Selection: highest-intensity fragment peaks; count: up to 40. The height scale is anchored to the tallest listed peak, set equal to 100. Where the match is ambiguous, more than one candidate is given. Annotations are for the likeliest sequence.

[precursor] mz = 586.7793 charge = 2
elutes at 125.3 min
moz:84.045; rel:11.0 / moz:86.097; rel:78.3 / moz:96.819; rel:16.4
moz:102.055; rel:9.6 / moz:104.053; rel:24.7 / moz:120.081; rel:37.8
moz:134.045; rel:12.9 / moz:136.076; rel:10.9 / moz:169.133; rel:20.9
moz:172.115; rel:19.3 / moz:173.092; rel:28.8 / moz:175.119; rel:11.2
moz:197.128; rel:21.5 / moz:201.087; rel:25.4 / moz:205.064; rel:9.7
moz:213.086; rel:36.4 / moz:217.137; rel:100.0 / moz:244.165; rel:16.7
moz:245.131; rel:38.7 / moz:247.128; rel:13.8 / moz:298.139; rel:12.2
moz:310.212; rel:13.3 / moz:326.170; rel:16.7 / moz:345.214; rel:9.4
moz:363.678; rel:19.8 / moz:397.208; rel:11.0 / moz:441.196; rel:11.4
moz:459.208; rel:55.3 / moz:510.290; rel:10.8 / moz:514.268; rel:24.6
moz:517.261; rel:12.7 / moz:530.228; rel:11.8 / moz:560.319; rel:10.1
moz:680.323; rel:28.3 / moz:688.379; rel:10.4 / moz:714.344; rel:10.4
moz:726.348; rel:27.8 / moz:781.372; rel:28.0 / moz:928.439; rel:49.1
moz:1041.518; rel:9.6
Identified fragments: imm(E-H2O) 84.045; imm(L/I) 86.097; imm(E) 102.055; imm(M) 104.053; y1+ 134.045; a2+ 173.092; b2+ 201.087; y2+ 247.128; b3+ 298.139; PVL internal 310.212; EPV internal 326.170; b4+ 397.208; y4-H2O+ 441.196; y4+ 459.208; b5+ 510.290; PVLGM[Oxidation] internal 514.268; b7+ 714.344
ID: AEPVLGM[Oxidation]PDLD
Conf.: almost certain
Molecular formula: C50H81N11O19S | Calculated mass: 1171.5431 Da | Precursor mass error: +0.8 ppm | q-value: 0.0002 | Residues whose order the peaks leave open: A1-E2, G6-M7, P8-D9

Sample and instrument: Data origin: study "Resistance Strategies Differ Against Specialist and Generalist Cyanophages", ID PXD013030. Conditions of this sample: organism: Synechococcus; treatment: cyanophage infection. Enzyme used for proteolysis: trypsin. Data were collected with HCD fragmentation on Q Exactive.